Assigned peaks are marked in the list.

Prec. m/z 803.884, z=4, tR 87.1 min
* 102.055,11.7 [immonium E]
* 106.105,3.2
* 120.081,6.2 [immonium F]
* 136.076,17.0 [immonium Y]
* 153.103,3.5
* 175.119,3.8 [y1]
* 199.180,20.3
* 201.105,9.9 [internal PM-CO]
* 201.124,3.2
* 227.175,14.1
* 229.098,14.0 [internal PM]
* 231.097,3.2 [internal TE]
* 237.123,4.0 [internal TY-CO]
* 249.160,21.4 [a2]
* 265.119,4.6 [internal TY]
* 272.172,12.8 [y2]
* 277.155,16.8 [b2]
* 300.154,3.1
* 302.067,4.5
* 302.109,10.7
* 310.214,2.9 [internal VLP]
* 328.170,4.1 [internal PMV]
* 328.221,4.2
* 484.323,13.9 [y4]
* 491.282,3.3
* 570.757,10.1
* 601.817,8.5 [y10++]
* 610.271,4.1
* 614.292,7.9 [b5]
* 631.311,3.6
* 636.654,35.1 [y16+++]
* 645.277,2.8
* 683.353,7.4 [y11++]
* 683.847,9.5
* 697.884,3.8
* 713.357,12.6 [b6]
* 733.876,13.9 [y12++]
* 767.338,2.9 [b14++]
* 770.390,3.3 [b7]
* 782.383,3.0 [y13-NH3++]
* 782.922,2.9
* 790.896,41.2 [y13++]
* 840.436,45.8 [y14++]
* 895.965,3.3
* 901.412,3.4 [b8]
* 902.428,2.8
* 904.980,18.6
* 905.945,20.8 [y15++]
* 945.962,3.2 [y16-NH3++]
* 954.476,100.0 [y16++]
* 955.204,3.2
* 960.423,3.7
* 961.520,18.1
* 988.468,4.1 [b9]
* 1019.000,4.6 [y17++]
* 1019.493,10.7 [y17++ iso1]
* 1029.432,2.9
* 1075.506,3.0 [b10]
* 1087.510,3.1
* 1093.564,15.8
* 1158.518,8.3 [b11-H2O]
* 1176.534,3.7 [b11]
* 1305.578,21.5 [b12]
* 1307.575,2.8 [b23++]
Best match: IYEAHVGMSSTEPMVNTYANFRDDVLPR, very high
Modifications: none
Elemental formula: C140H214N38O45S2
Calculated monoisotopic mass: 3211.5067 Da
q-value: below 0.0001
Precursor neutral mass: 3211.507 Da
Order taken from the database: I1-Y2, E3-H5, A19-D23, V25-L26

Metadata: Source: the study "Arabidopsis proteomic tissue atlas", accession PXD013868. The sample derives from Arabidopsis thaliana. The sample: strain: Columbia-0; genotype: wild type. The enzyme used for digestion was trypsin. Acquired on Q Exactive HF with HCD.